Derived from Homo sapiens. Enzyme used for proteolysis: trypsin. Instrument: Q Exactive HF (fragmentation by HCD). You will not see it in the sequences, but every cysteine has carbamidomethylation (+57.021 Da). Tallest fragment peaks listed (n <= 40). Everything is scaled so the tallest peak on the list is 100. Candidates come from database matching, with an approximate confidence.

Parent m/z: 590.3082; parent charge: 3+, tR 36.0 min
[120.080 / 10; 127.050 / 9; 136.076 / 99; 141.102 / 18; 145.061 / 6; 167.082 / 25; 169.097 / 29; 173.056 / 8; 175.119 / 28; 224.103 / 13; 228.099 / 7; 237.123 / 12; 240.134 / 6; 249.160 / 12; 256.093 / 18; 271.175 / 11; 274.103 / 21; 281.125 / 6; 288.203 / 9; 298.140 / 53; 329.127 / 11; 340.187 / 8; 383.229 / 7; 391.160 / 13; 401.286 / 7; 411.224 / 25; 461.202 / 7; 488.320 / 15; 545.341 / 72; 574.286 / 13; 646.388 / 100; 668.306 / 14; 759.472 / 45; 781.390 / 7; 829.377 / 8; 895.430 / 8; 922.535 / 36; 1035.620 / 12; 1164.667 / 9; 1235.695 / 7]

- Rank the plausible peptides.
  GDTYPAELYITGSILR (confident, 99%)

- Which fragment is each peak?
  175.119  y1
288.203  y2
401.286  y3
488.320  y4
545.341  y5
646.388  y6
759.472  y7
922.535  y8
1035.620  y9
1164.667  y10
1235.695  y11
173.056  b2
274.103  b3
271.175  y2-NH3
256.093  b3-H2O
829.377  b8-H2O
145.061  a2
141.102  internal PA-CO
169.097  internal PA
298.140  internal PAE
411.224  internal PAEL
461.202  internal YPAE
574.286  internal PAELY
136.076  imm(Y)

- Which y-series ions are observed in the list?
  y1, y2, y3, y4, y5, y6, y7, y8, y9, y10 and y11.

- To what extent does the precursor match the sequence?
  Taking 590.3087 as the calculated m/z, the error equals -0.9 ppm.

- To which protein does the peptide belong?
  Coagulation factor XIII B chain (F13B, P05160), residues 618 to 633.